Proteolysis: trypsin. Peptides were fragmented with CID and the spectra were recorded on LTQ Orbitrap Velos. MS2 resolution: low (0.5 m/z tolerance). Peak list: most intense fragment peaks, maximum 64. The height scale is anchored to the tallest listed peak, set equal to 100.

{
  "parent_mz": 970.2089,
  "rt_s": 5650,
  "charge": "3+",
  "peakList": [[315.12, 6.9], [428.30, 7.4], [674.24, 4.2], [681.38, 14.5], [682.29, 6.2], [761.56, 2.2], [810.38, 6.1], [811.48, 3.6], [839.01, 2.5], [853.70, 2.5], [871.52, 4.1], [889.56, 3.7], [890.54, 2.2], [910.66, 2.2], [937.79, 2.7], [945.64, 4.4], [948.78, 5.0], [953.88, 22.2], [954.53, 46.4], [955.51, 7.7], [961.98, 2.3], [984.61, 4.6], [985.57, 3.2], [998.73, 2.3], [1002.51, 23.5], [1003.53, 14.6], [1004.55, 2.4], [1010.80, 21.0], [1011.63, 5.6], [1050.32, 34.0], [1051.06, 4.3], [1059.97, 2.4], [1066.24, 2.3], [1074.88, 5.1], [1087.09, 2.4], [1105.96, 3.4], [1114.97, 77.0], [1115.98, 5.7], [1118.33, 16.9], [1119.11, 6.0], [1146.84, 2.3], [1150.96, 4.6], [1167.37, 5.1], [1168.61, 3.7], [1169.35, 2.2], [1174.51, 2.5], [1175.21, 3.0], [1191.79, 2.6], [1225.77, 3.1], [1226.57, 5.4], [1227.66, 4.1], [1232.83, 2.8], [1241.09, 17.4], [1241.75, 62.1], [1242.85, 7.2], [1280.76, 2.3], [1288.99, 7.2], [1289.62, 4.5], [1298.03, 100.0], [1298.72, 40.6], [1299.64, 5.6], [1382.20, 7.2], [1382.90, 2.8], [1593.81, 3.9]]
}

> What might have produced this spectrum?
ATFLQISQIPQENSAIK[TMT6plex]EPGVLPAQ
Chance of being right: 0.99

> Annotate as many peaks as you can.
y3 = 315.12, y4 = 428.30, b6 = 674.24, y7 = 681.38, y7 M+1 = 682.29, y8 = 810.38, y8 M+1 = 811.48, b8 = 889.56, b8 M+1 = 890.54, y16^2 = 953.88, b9-H2O = 984.61, b9 = 1002.51, b9 M+1 = 1003.53, y17^2 = 1010.80, b17^2 = 1050.32, b18^2 = 1114.97, y19^2 = 1118.33, b20^2 = 1191.79, b21^2 = 1241.09, y10 = 1280.76, b22^2 = 1298.03

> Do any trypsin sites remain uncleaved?
1, located after K17.

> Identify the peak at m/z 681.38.
At m/z 681.38 the ion is y7, which denotes the last 7 residues (PGVLPAQ), charge 1+.